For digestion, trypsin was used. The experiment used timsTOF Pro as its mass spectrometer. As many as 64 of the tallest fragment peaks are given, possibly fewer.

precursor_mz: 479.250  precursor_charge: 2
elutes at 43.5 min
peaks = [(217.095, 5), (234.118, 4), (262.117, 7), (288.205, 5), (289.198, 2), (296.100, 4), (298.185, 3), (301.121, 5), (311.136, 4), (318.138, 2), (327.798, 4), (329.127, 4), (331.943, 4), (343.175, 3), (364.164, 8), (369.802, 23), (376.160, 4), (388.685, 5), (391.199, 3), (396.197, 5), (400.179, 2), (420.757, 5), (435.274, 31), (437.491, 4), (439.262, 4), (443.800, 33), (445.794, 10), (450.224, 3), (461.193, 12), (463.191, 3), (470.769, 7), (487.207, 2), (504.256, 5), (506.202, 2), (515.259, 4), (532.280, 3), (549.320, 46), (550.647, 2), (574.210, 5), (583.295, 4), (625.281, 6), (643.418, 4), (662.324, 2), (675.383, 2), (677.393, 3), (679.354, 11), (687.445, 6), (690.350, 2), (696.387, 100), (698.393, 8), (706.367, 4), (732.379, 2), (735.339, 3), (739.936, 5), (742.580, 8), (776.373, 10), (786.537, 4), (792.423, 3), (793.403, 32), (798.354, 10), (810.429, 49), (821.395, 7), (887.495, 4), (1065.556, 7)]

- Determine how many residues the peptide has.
  Length: 7 residues.

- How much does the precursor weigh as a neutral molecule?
  In daltons, 956.485, from (m/z − 1.00728) × 2.

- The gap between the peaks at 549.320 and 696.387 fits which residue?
  Measured gap 147.067 versus residue mass 147.068: a match to phenylalanine (F).

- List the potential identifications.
  FNFNFIR
Chance of being right: 0.99

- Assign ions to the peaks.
  262.12 (b2), 288.21 (y2), 435.27 (y3), 506.20 (b4-NH3), 549.32 (y4), 679.35 (y5-NH3), 696.39 (y5), 793.40 (y6-NH3), 810.43 (y6)

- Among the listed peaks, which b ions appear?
  b2.

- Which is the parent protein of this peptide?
  Beta-galactosidase (BKM63_19840, A0A1J7BNV8), residues 436 to 442.

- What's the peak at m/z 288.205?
  The ion at m/z 288.205 is y2, corresponding to the last 2 residues (IR), charge 1+.